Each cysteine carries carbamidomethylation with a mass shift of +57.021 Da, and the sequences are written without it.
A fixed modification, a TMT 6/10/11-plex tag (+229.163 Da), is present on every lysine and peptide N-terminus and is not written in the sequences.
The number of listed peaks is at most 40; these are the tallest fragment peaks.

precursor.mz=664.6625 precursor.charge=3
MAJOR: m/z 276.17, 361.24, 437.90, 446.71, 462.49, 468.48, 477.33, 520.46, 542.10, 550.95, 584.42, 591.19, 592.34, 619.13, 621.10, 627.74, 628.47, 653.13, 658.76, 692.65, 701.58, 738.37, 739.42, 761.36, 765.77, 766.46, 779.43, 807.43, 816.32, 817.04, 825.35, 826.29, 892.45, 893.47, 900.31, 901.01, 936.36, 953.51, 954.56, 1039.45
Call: DAFESLFQSFETWR
Match confidence: confident
Precursor error: +1.4 ppm
Explained intensity: 73%
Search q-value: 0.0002
From protein: E3 ubiquitin-protein ligase TRIM13 (TRIM13, O60858)
Observed mass: 1990.966 Da
Annotated peaks: 361.24: y2; 446.71: b6++; 462.49: y3; 468.48: y7-H2O++; 477.33: y7++; 520.46: b7++; 550.95: y8++; 584.42: b8++; 591.19: y4; 592.34: y4 isotope; 619.13: b9-H2O++; 627.74: b9++; 658.76: prec-H2O+++; 692.65: b10-H2O++ or b4; 701.58: b10++; 738.37: y5; 739.42: y5 isotope; 761.36: b5-H2O; 765.77: b11++; 779.43: b5; 807.43: y6-H2O or b12-H2O++; 816.32: b12++; 825.35: y6; 892.45: b6; 893.47: b6 isotope; 953.51: y7; 954.56: y7 isotope; 1039.45: b7

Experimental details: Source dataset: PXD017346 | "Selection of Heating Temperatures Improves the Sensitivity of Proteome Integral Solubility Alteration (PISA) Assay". Sample species: Homo sapiens. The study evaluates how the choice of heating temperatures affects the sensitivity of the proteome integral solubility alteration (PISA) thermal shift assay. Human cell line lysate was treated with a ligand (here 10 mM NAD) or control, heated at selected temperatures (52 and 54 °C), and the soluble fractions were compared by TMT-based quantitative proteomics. Recorded for this sample: material: cell line lysate. Enzymatic digestion was performed using trypsin. Spectra from Orbitrap Fusion, fragmentation method CID. Fragment m/z values are accurate only to about 0.5.